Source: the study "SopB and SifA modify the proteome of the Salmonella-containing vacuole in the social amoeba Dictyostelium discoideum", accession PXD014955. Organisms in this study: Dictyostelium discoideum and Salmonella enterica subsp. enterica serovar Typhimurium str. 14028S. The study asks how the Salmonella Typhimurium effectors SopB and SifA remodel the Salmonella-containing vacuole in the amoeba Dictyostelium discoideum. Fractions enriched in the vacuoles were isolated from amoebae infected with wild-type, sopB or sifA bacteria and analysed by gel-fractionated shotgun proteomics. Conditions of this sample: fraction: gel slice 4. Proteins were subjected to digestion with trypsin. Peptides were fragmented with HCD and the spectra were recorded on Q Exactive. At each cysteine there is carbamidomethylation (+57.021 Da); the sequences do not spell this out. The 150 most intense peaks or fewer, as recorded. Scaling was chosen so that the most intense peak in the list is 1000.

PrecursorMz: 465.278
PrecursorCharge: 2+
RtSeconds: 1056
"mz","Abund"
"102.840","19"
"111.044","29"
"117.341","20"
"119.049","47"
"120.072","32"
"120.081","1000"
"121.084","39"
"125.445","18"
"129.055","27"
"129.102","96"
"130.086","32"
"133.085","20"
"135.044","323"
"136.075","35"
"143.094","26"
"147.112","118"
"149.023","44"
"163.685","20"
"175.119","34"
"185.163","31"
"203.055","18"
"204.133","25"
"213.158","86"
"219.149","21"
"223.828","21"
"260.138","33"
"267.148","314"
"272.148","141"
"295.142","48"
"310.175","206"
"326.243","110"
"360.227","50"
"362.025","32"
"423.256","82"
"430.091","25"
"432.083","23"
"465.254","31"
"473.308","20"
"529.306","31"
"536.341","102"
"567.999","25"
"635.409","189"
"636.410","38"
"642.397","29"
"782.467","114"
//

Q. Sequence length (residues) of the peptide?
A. 7 residues in total.

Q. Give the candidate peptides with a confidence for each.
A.
- FFVLLYK - 0.99

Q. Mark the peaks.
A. y1 at 147.11, y2 at 310.18, y3 at 423.26, y4 at 536.34, y5 at 635.41, y6 at 782.47, b2 at 295.14, y1-H2O at 129.10, y1-NH3 at 130.09, a2 at 267.15, internal VL-CO at 185.16, internal VL at 213.16, internal VLL at 326.24, internal FVL at 360.23, internal FVLL at 473.31, Imm-F at 120.08, Imm-Y at 136.08, Imm-F M+1 at 121.08, y5 M+1 at 636.41

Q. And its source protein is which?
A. Eukaryotic translation initiation factor 3 subunit L (eif3L, Q86LA2, Dictyostelium discoideum), residues 196 to 202.

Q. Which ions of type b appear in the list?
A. b2.